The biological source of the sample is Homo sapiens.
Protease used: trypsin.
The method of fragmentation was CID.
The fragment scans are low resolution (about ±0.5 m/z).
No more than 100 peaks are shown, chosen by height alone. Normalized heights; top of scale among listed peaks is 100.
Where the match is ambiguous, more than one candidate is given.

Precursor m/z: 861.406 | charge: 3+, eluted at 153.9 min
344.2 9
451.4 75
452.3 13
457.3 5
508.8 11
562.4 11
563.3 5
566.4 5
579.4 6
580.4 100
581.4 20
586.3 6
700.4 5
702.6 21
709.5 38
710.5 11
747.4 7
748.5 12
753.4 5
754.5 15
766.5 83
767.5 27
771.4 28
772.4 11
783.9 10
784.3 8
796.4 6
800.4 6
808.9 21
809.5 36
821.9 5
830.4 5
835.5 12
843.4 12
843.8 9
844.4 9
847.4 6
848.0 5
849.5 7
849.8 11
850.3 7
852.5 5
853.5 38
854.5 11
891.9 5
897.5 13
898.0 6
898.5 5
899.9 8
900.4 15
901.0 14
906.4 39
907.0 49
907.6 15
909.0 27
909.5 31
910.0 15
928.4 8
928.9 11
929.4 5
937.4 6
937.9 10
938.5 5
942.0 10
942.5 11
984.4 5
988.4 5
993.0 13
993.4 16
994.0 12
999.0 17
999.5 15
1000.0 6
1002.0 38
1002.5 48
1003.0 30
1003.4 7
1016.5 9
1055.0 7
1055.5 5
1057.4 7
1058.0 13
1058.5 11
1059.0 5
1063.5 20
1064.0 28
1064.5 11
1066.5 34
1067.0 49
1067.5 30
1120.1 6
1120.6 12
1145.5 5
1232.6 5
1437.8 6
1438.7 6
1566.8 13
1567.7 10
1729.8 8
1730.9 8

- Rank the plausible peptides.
  1. DDIIENAPTTHTEEYSGEEK[TMTpro] [99%]

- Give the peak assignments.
  451.4 (y1) | 580.4 (y2) | 709.5 (y3) | 766.5 (y4) | 853.5 (y5) | 1016.5 (y6) | 508.8 (y6 2+) | 1145.5 (y7) | 906.4 (y13 2+) | 942.0 (y14 2+) | 999.0 (y15 2+) | 1063.5 (y16 2+) | 1120.1 (y17 2+) | 344.2 (b3) | 457.3 (b4) | 586.3 (b5) | 700.4 (b6) | 771.4 (b7) | 1437.8 (b13) | 1566.8 (b14) | 783.9 (b14 2+) | 1729.8 (b15) | 909.0 (b16 2+) | 937.9 (b17 2+) | 1002.0 (b18 2+) | 1066.5 (b19 2+) | 562.4 (y2-H2O) | 835.5 (y5-H2O) | 897.5 (y13-H2O 2+) | 753.4 (b7-H2O) | 754.5 (b7-NH3) | 899.9 (b16-H2O 2+) | 928.4 (b17-H2O 2+) | 993.0 (b18-H2O 2+) | 452.3 (y1 isotope) | 563.3 (y2-H2O isotope) | 581.4 (y2 isotope) | 710.5 (y3 isotope) | 767.5 (y4 isotope) | 772.4 (b7 isotope) | 854.5 (y5 isotope) | 1438.7 (b13 isotope) | 1567.7 (b14 isotope) | 1730.9 (b15 isotope)